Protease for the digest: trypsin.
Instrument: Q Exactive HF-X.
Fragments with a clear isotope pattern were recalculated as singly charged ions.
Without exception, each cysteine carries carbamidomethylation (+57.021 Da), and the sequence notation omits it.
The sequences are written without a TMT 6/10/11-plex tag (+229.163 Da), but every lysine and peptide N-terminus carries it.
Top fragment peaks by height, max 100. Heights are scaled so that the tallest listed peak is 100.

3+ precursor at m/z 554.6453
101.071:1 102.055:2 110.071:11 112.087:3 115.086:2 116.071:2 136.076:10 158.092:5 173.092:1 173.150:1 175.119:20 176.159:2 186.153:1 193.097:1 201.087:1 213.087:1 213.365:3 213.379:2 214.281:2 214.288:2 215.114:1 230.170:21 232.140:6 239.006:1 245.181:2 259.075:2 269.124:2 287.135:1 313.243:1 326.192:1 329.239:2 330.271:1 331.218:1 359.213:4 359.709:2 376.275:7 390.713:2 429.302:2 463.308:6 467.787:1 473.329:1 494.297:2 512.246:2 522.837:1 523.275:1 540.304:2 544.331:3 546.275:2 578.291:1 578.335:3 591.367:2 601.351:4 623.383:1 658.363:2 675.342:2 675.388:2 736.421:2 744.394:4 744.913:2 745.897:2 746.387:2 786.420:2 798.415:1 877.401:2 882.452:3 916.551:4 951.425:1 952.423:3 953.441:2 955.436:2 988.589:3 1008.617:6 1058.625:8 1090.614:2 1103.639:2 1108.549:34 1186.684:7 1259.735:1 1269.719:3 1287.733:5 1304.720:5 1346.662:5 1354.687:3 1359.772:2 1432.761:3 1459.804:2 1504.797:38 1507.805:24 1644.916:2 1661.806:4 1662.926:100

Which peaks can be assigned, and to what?
101.071 is Q immonium | 102.055 is E immonium | 112.087 is R-NH3 immonium | 158.092 is y1-NH3 | 175.119 is y1 | 230.170 is cleaved tag | 287.135 is y2-NH3 | 331.218 is a1 | 359.213 is b1 | 494.297 is b5++ | 675.342 is y6 | 916.551 is b4 | 1058.625 is b6 | 1103.639 is y8 | 1186.684 is b7 | 1259.735 is a8 | 1269.719 is b8-H2O | 1287.733 is b8

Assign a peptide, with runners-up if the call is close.
EAEKAAQTAER
Certainty: 99%

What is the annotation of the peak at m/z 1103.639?
m/z 1103.639 corresponds to y8, i.e. the last 8 residues (KAAQTAER), charge 1+.

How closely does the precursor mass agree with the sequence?
Calculated m/z: 554.6456; error: -0.6 ppm.

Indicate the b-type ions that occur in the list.
b1, b4, b5, b6, b7 and b8.

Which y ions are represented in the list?
y1, y6 and y8.